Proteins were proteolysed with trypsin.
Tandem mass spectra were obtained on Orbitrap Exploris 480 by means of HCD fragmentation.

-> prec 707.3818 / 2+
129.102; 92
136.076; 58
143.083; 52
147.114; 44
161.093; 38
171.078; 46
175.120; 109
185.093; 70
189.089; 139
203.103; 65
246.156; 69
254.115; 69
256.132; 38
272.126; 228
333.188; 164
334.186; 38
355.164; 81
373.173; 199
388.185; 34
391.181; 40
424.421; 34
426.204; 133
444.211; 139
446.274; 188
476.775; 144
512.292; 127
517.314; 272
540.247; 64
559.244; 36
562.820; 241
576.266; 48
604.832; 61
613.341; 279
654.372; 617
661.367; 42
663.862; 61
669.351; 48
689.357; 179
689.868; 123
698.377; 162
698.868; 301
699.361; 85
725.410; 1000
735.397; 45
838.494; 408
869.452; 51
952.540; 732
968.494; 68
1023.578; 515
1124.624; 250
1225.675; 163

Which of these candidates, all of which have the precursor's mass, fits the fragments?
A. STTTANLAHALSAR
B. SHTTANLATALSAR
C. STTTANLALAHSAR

Pick A, STTTANLAHALSAR. Totals of matched b and y ions: 22 for A, 7 for B and 19 for C.

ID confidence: 0.99
Fragment annotation:
ion	m/z
y1+	175.120
y2+	246.156
y3+	333.188
y4+	446.274
y5+	517.314
y6+	654.372
y7+	725.410
y8+	838.494
y9+	952.540
y9++	476.775
y10+	1023.578
y10++	512.292
y11+	1124.624
y11++	562.820
y12+	1225.675
y12++	613.341
y13++	663.862
b2+	189.089
b4+	391.181
b6+	576.266
b7+	689.357
b10+	968.494
y12-NH3++	604.832
b2-H2O+	171.078
b3-H2O+	272.126
b4-H2O+	373.173
b5-H2O+	444.211
b6-NH3+	559.244
a2+	161.093
p-H2O++	698.377
p-NH3++	698.868
int. TT-H2O	185.093
int. TT	203.103
int. TTAN	388.185